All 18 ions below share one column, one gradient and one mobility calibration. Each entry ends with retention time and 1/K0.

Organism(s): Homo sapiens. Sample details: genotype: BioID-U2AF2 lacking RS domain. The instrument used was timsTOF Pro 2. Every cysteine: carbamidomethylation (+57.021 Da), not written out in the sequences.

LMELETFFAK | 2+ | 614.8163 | 84.9 min | 0.952
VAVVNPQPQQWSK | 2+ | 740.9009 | 53.0 min | 1.026
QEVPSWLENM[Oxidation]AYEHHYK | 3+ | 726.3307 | 57.5 min | 0.940
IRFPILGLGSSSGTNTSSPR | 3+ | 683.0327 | 73.7 min | 0.934
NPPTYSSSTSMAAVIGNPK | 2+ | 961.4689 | 60.9 min | 1.172
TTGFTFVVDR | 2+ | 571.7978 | 64.9 min | 0.914
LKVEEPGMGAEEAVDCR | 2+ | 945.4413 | 53.0 min | 1.143
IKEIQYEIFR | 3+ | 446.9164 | 60.1 min | 0.802
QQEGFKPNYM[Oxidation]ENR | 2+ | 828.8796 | 31.0 min | 1.046
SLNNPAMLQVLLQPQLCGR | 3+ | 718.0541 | 92.9 min | 0.886
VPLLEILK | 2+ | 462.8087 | 80.1 min | 0.861
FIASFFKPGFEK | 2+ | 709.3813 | 71.4 min | 1.057
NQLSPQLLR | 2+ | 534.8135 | 54.3 min | 0.903
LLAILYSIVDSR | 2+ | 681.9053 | 95.8 min | 1.003
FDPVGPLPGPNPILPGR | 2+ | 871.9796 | 83.9 min | 1.102
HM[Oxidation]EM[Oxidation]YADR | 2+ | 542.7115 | 55.7 min | 0.900
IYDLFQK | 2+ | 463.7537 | 60.8 min | 0.831
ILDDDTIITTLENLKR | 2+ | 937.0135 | 90.4 min | 1.232